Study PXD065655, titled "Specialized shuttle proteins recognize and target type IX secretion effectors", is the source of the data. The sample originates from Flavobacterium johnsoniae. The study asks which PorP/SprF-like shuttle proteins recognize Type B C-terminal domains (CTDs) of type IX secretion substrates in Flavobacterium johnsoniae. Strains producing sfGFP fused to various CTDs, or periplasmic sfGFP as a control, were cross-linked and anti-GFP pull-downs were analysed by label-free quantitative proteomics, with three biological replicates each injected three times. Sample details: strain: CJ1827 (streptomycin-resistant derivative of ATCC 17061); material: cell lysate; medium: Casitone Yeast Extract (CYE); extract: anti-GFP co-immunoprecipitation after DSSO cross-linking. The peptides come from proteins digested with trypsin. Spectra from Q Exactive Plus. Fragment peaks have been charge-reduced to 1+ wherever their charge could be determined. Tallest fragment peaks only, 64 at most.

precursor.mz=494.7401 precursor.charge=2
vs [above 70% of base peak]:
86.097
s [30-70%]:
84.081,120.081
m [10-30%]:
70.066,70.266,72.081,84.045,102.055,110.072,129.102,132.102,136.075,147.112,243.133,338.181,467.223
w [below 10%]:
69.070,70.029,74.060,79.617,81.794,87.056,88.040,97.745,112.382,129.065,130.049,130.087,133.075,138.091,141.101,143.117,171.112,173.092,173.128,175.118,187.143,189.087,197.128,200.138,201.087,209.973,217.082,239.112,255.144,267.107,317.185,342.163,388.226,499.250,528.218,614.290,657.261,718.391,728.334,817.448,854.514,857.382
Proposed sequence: SLHEFNEL (strong)
PTMs: none; Calculated mass: 987.4662 Da; Error: -0.5 ppm; Explained intensity: 53%; Bonds covered: 5 of 7; Neutral mass: 987.466 Da; Peptide ends: one end was not made by the enzyme
Peak identities:
  84.045 imm(E-H2O)
  86.097 imm(L/I)
  87.056 imm(N)
  102.055 imm(E)
  110.072 imm(H)
  120.081 imm(F)
  132.102 y1
  173.128 a2
  239.112 int. HE-CO
  243.133 y2-H2O
  267.107 int. HE
  338.181 b3
  467.223 b4
  528.218 int. HEFN
  614.290 b5
  728.334 b6
  857.382 b7